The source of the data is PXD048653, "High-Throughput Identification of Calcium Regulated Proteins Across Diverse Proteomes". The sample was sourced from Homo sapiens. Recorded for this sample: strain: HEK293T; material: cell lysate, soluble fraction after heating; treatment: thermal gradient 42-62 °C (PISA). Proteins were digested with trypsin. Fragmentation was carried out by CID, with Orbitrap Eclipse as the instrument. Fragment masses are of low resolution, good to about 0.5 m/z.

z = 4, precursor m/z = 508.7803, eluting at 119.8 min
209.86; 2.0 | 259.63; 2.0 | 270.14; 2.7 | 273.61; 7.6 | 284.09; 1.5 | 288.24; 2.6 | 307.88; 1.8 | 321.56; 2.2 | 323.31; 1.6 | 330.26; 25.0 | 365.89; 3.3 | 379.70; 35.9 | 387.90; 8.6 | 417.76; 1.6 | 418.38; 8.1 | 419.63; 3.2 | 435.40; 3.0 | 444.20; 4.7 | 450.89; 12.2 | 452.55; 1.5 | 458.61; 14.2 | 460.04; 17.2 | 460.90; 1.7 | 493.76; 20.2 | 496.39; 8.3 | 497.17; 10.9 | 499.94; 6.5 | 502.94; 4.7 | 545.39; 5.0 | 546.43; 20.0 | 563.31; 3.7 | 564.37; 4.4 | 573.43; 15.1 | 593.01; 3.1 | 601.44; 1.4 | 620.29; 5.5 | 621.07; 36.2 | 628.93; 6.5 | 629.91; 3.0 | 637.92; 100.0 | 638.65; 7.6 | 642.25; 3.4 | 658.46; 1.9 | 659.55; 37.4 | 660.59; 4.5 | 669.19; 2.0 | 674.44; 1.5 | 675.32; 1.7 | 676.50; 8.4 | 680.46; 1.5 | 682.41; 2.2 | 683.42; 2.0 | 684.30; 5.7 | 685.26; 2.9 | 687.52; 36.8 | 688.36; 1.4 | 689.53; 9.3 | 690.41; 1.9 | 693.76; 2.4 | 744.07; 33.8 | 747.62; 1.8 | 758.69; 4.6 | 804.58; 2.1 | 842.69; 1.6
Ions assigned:
| m/z | ion |
|---|---|
| 387.90 | y6++ |
| 637.92 | y10++ |
| 744.07 | y12++ +LV |
| 496.39 | y12+++ |
| 418.38 | b1+ +(+304.21)-I |
| 546.43 | b2+ +Q |
| 758.69 | b4+ +LV |
| 621.07 | b8-H2O++ |
| 330.26 | y5++ or b3++ |
| 573.43 | y9++ or b7++ |
| 659.55 | y5+ or b3+ |
| 687.52 | y11++ or b9++ |
Putative peptide: (+304.21)-IQLVEEELDRAQER [99%]
Mods: a TMTpro tag on the N-terminus; Mass error: -0.0 ppm; Matched intensity: 56%; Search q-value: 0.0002; Precursor neutral mass: 2031.092 Da; Residues whose order the peaks leave open: L3-V4, E5-L8, D9-R14